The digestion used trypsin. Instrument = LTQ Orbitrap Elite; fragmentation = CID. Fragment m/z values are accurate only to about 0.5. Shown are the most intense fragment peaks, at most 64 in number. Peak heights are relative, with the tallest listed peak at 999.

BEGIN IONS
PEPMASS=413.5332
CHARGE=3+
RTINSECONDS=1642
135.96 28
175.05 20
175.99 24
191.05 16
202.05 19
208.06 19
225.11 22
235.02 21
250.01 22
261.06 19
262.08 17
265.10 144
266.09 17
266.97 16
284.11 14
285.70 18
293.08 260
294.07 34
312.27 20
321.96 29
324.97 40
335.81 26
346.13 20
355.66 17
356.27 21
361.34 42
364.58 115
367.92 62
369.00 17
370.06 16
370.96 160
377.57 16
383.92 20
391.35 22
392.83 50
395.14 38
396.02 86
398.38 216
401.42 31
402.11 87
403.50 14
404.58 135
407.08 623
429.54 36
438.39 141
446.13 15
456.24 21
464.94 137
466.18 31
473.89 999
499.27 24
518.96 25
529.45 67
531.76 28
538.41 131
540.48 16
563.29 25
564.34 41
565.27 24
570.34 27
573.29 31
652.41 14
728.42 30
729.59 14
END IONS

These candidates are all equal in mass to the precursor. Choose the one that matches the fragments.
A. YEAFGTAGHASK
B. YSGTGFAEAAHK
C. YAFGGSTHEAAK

A - YEAFGTAGHASK.

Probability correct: 99%
Fragment annotation:
| m/z | ion |
|---|---|
| 265.10 | a(2) |
| 293.08 | b(2) |
| 364.58 | y(8) 2+ |
| 370.96 | b(7) 2+ |
| 438.39 | y(9) 2+ |
| 464.94 | y(10)-H2O 2+ |
| 473.89 | y(10) 2+ |
| 499.27 | y(5) |
| 538.41 | y(11) 2+ |
| 570.34 | y(6) |
| 728.42 | y(8) |
| 729.59 | y(8) isotope |